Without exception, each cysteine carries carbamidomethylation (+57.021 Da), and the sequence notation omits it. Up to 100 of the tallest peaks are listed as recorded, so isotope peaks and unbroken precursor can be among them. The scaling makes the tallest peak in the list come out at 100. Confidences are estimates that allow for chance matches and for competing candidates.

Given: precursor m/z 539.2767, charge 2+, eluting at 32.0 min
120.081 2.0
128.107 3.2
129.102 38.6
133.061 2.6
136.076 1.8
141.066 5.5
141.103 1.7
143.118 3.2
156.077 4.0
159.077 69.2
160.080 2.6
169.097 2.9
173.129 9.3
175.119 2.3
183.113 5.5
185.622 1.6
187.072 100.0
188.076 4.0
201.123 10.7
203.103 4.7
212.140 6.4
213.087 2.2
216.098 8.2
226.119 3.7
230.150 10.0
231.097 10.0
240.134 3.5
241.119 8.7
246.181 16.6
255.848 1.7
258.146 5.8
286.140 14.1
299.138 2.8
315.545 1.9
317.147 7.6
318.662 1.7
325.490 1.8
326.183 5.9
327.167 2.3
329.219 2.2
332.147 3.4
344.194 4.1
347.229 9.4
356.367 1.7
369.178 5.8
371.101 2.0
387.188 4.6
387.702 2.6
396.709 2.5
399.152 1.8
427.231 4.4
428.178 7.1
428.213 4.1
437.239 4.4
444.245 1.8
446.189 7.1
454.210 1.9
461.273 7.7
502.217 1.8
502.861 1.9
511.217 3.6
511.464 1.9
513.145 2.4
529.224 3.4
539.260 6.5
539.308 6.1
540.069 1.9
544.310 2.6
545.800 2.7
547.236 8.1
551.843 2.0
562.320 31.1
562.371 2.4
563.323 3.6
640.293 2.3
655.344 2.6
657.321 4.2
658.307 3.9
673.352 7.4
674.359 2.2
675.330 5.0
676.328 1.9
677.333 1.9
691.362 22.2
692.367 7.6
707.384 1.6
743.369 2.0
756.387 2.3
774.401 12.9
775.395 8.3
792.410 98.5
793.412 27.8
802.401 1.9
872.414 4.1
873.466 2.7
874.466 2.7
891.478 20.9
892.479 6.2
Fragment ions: 246.18 y2 +KV, 347.23 y3 +T, 461.27 y4 +N, 562.32 y5 +T, 691.36 y6 +E, 792.41 y7 +T, 396.71 y7++, 891.48 y8 +V, 187.07 b2 +DA, 286.14 b3 +V, 387.19 b4 +T, 329.22 y3-H2O, 444.25 y4-NH3, 544.31 y5-H2O, 673.35 y6-H2O, 774.40 y7-H2O, 387.70 y7-H2O++, 873.47 y8-H2O, 437.24 y8-H2O++, 369.18 b4-H2O, 159.08 a2, 258.15 a3, 173.13 int(VT-CO), 183.11 int(VT-H2O), 201.12 int(VT), 203.10 int(TE-CO), 212.14 int(TK-H2O), 213.09 int(TE-H2O), 216.10 int(TN), 230.15 int(TK), 231.10 int(TE), 299.14 int(TNT-H2O), 317.15 int(TNT), 326.18 int(NTK-H2O), 332.15 int(TET), 344.19 int(NTK), 446.19 int(TETN), 160.08 a2 M+1, 188.08 b2 M+1, 563.32 y5 M+1, 674.36 y6-H2O M+1, 692.37 y6 M+1, 793.41 y7 M+1, 874.47 y8-H2O M+1, 892.48 y8 M+1
Leading candidate: DAVTETNTKV
Confidence: very strong, 99%
PTMs: none
Chemical formula: C44H76N12O19
Monoisotopic mass: 1076.5350 Da
Explained intensity: 75%
Backbone bonds with an ion: 7 of 9
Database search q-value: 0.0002
Observed mass: 1076.539 Da
Residues whose order the peaks leave open: D1-A2, K9-V10

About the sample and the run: Protease for the digest: Asp-N. The measurements used Orbitrap Exploris 480 as the mass spectrometer and HCD for fragmentation.